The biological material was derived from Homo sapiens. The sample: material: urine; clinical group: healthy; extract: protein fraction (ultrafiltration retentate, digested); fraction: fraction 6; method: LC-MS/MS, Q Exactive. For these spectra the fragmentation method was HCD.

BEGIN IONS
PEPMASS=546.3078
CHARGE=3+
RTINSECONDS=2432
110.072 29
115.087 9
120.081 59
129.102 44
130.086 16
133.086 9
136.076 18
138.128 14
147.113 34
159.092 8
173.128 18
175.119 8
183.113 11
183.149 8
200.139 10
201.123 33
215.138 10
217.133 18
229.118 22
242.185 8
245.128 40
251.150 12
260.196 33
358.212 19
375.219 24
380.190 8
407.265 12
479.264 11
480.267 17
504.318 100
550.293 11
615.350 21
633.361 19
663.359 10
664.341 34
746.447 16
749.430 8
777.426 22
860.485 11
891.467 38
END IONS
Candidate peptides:
  VEIHAGGLNLEPFLK: confident, 99%
Formula: C76H121N19O21
Error: +1.9 ppm
Intensity explained: 80%
Backbone bonds with an ion: 11 of 14
Protein: Monocyte differentiation antigen CD14 (CD14, P08571)
Protein positions: 57-71
Protein's organism: Homo sapiens
Neutral mass: 1635.902 Da
Order not fixed by the main ion series: V1-E2, I3-H4
Peak assignments: y4 = 504.318; immonium F = 120.081; y1-H2O = 129.102; internal PF = 245.128; b9 = 891.467; y1 = 147.113; b7 = 664.341; a2 = 201.123; y2 = 260.196; immonium H = 110.072; b2 = 229.118; b8 = 777.426; y5-H2O = 615.350; y5 = 633.361; internal PFL = 358.212; internal PF-CO = 217.133; y1-NH3 = 130.086; y6 = 746.447; y3 = 407.265; internal IH = 251.150; b4 = 479.264; b5 = 550.293; y7 = 860.485; a8 = 749.430; internal EIH = 380.190; y2-H2O = 242.185